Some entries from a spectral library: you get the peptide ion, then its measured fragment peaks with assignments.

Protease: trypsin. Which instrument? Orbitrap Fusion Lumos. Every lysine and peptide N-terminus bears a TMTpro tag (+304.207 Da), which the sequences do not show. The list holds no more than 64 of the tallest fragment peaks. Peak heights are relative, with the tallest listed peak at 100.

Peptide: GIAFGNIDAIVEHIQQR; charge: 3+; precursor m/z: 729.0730
110.071 7 <H immonium>,
120.081 20 <F immonium>,
172.071 4 <internal GN>,
175.119 6 <y1>,
226.816 6,
229.118 5 <internal ID>,
240.134 3,
267.108 4 <internal EH>,
286.151 3 <y2-NH3>,
300.154 6 <internal IDA>,
303.177 6 <y2>,
319.139 10 <internal FGN>,
341.192 16 <y5^2>,
347.216 10,
362.236 7 <b1>,
366.176 6 <internal VEH>,
375.727 10,
383.155 6,
396.708 4 <y6-H2O^2>,
400.182 6 <internal GNID>,
405.713 5 <y6^2>,
414.207 4 <y3-NH3>,
431.235 19 <y3>,
432.748 7,
447.325 6 <a2>,
455.248 11 <y7^2>,
475.322 27 <b2>,
479.261 3 <internal IVEH>,
489.290 16,
511.789 5 <y8^2>,
530.223 5,
538.291 10,
544.319 23 <y4>,
546.357 100 <b3>,
546.804 4,
547.250 8,
547.307 7 <y9^2>,
582.323 5,
618.290 3,
664.353 4 <y5-NH3>,
665.431 6 <a4>,
681.378 48 <y5>,
693.425 42 <b4>,
750.448 38 <b5>,
792.407 5 <y6-H2O>,
793.399 4 <y6-NH3>,
810.420 55 <y6>,
836.494 8 <a6>,
863.488 4,
864.489 72 <b6>,
892.463 5 <y7-NH3>,
909.488 73 <y7>,
977.573 5 <b7>,
1022.572 29 <y8>,
1092.601 17 <b8>,
1093.608 34 <y9>,
1163.638 17 <b9>,
1191.609 5 <y10-NH3>,
1208.635 43 <y10>,
1218.621 4,
1276.718 3 <b10>,
1321.718 6 <y11>,
1492.783 5 <y13>,
1639.857 3 <y14>
Certainty: very high

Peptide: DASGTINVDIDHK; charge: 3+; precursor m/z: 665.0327
214.119 7 <internal NV>,
226.817 29,
226.833 9,
228.134 9 <internal IN>,
230.170 20,
294.693 47 <y2^2>,
305.214 24 <cleaved tag>,
323.224 22,
329.145 10 <internal NVD>,
345.692 8,
352.205 19 <y3^2>,
354.696 7,
359.688 11,
368.694 12,
388.288 20,
408.747 19 <y4^2>,
416.231 20,
418.298 13,
420.242 18 <b1>,
451.320 91 <y1>,
466.262 14 <y5^2>,
473.253 10,
491.279 12 <b2>,
515.794 6 <y6^2>,
531.792 8,
532.340 5,
554.357 5,
572.818 8 <y7^2>,
578.310 19 <b3>,
588.379 87 <y2>,
635.331 31 <b4>,
647.369 21,
648.369 21,
659.031 9 <precursor-H2O^3>,
703.406 53 <y3>,
707.905 7,
708.391 17 <y10^2>,
718.368 35 <b5-H2O>,
736.378 100 <b5>,
746.436 6,
747.437 7,
780.895 8,
787.431 7 <y12^2>,
816.492 19 <y4>,
821.466 8 <a6>,
831.450 11 <b6-H2O>,
849.463 40 <b6>,
875.475 7,
877.483 9,
910.482 11,
916.466 13,
918.486 10,
919.475 21,
931.515 35 <y5>,
963.507 38 <b7>,
1030.585 11 <y6>,
1062.577 8 <b8>,
1127.608 5 <y7-NH3>,
1144.632 18 <y7>,
1168.641 5,
1177.598 26 <b9>,
1405.712 14 <b11>,
1678.839 8,
1682.839 8
Certainty: very high

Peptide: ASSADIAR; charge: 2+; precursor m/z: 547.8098
175.119 24 <y1>,
226.815 7,
226.831 5,
229.129 5 <y2-NH3>,
230.170 3,
232.176 2,
246.156 4 <y2>,
274.103 1 <internal SAD>,
302.175 1,
304.162 1,
305.215 3 <cleaved tag>,
342.214 2 <y3-NH3>,
348.258 2 <a1>,
359.239 58 <y3>,
361.135 3 <internal SSAD>,
368.694 1,
376.251 7 <b1>,
432.171 1,
451.318 1,
457.240 3 <y4-NH3>,
463.283 3 <b2>,
474.218 1,
474.266 3 <y4>,
538.806 1 <precursor-H2O^2>,
545.252 1,
550.313 4 <b3>,
577.243 1,
579.255 1,
581.260 3,
621.353 3 <b4>,
632.335 2 <y6>,
666.348 1,
676.334 1,
719.366 8 <y7>,
735.381 1,
736.379 50 <b5>,
790.406 3,
821.471 2 <a6>,
847.426 2,
849.463 8 <b6>,
862.433 1,
863.440 2,
865.446 8,
917.454 7,
920.497 5 <b7>,
921.482 7,
922.469 14,
933.474 31,
935.474 52,
937.486 32,
939.493 100,
968.491 6
Certainty: very high